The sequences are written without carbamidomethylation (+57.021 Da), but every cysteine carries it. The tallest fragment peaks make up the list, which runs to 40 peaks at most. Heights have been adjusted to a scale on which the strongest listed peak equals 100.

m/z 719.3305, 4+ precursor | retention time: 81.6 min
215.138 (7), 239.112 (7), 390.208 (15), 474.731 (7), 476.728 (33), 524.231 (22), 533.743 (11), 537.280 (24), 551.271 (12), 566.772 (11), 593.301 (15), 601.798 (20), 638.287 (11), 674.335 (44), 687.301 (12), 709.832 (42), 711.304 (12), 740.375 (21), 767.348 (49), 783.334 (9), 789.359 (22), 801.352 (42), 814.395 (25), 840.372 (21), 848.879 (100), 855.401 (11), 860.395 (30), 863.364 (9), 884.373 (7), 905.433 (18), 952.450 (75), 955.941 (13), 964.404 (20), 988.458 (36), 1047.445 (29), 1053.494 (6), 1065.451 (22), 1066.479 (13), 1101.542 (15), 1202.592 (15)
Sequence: SPHTASGYYTIYDSETLQADHFNTR - very strong, 99%
Mods: none | Explained intensity: 70% | Backbone bonds with an ion: 15 of 24 | Protein match: Disco-interacting protein 2 homolog B (DIP2B, Q9P265) | Neutral mass: 2873.293 Da | Order not shown by the fragments: S1-G7, S14-E15, N23-R25
Identified fragments: {"TI internal": 215.138, "HT internal": 239.112, "y3": 390.208, "b10-H2O^2+": 524.231, "y4": 537.280, "y9^2+": 551.271, "y10^2+": 601.798, "b7": 638.287, "y5": 674.335, "y12^2+": 709.832, "y13^2+": 767.348, "b8-H2O": 783.334, "y6": 789.359, "b8": 801.352, "y14-NH3^2+": 840.372, "y14^2+": 848.879, "y7": 860.395, "y15^2+": 905.433, "y16^2+": 955.941, "b9": 964.404, "y8": 988.458, "b10-H2O": 1047.445, "b10": 1065.451, "y9": 1101.542, "y10": 1202.592}

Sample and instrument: The biological source of the sample is Homo sapiens. Conditions of this sample: strain: K562; treatment: none (nuclear proteome); extract: nuclear extract, FASP digest; method: label-free, SAX fractionation; fraction: SAX pH 4. Frag. method: HCD.